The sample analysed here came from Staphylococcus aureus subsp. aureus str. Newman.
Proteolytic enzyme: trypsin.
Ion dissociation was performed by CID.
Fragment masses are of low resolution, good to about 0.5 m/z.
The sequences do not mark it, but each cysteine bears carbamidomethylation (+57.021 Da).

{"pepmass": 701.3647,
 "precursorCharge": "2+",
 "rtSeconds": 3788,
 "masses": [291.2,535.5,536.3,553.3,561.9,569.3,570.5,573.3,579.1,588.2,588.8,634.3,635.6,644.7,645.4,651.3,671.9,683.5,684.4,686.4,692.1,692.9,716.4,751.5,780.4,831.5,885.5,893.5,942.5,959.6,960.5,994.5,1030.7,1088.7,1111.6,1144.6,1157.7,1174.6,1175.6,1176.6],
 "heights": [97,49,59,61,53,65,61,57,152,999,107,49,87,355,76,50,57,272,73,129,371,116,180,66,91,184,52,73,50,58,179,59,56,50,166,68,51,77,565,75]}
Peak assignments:
y2+ 291.2
y4-H2O+ 535.5
y9++ 588.2
y10++ 644.7
b6+ 686.4
p-H2O++ 692.1
y5+ 716.4
y6+ 831.5
y7-H2O+ 942.5
y7+ 960.5
y8+ 1088.7
b9+ 1111.6
y9-H2O+ 1157.7
y9+ 1175.6
y9+ isotope 1176.6
What it could be:
1. ILSQEDYFDK[+8.0142]K[+8.0142] (99%)
Mods: a heavy SILAC label on K10 and a heavy SILAC label on K11
Molecular formula: C51[13C]12H96N10[15N]4O21
Calculated monoisotopic mass: 1400.7158 Da
Intensity explained: 64%
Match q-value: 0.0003
Protein match: Transcriptional regulator SarA (sarA, A6QES8)
Position in protein: 73-83
Protein's organism: Staphylococcus aureus
Order taken from the database: Y7-D9